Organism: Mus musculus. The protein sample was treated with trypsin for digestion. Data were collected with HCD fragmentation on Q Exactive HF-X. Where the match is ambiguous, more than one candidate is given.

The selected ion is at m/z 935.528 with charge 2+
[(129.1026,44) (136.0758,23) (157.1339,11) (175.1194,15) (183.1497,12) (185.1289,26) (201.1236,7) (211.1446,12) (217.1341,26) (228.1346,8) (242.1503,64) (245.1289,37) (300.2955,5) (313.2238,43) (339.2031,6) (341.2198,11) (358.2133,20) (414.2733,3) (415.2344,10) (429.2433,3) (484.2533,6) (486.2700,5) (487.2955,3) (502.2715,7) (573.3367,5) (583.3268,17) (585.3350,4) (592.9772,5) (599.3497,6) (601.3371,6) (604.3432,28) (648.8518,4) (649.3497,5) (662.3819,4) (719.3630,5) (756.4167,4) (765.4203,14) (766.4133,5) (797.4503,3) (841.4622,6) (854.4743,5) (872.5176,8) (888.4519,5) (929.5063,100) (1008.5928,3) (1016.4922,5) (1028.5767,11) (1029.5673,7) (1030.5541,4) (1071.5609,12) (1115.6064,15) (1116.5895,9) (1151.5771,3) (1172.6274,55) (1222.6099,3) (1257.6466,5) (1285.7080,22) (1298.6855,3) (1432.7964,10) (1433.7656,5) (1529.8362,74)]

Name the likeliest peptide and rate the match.
LAGVPFLGSVPLDSQLTR - confident

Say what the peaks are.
{"175.1194": "y1", "604.3432": "y5", "719.3630": "y6", "929.5063": "y8", "1028.5767": "y9", "1115.6064": "y10", "1172.6274": "y11", "1285.7080": "y12", "1529.8362": "y14", "765.4203": "y14²⁺", "185.1289": "b2", "242.1503": "b3", "341.2198": "b4", "585.3350": "b6", "756.4167": "y14-H2O²⁺", "157.1339": "a2", "313.2238": "a4", "183.1497": "internal PL-CO", "211.1446": "internal PL", "217.1341": "internal PF-CO", "228.1346": "internal AGV", "245.1289": "internal PF", "358.2133": "internal PFL", "415.2344": "internal PFLG", "601.3371": "internal PFLGSV"}

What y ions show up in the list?
y1, y5, y6, y8, y9, y10, y11, y12 and y14.

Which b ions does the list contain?
b2, b3, b4 and b6.

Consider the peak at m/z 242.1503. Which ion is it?
m/z 242.1503 represents b3, namely the first 3 residues (LAG), charge 1+.

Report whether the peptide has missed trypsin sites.
None were missed.